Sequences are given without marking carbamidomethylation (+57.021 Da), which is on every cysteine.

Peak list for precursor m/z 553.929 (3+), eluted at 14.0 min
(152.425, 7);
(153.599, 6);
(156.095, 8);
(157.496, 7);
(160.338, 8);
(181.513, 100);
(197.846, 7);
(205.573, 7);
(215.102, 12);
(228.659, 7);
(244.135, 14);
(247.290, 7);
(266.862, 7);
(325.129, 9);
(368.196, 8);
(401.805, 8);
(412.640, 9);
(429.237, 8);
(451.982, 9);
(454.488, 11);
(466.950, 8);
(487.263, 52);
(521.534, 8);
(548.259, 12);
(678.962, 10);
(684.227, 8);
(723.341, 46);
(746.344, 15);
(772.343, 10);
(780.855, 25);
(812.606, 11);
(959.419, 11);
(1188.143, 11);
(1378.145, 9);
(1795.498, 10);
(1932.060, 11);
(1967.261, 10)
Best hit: VDSAREQQGSDPSAGR (0.90)
Modified residues: none; Formula: C64H106N24O28; Matched intensity: 33%; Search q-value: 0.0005; Protein's organism: Chlamydomonas reinhardtii; Measured neutral mass: 1658.765 Da
Matched peaks: 215.102 = b2, 244.135 = y5++, 487.263 = y5, 723.341 = y14++, 746.344 = y8, 772.343 = y15-NH3++, 780.855 = y15++

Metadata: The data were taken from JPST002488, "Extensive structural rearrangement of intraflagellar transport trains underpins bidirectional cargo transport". Taxonomy: Chlamydomonas reinhardtii. The study determines the structure of retrograde intraflagellar transport trains in Chlamydomonas cilia using cryo-electron tomography and in situ cross-linking mass spectrometry. Cilia from a temperature-sensitive dynein-2 mutant, shifted to the restrictive temperature to enrich retrograde trains, were cross-linked with DSSO during deciliation. Size-exclusion fractions of the digest were analysed by LC-MS in two independent preparations. Experimental condition: strain: CC-4422 (dhc1b-3, mt+); genotype: dhc1b-3 temperature-sensitive dynein-2 heavy chain mutant; material: cilia; treatment: 34 °C for 10 hours, in situ DSSO cross-linking; medium: Tris-acetate-phosphate (TAP); extract: DSSO cross-linked peptides, size exclusion chromatography fraction; fraction: SEC B12. enzyme=trypsin. Measurements were performed with Orbitrap Eclipse as the instrument.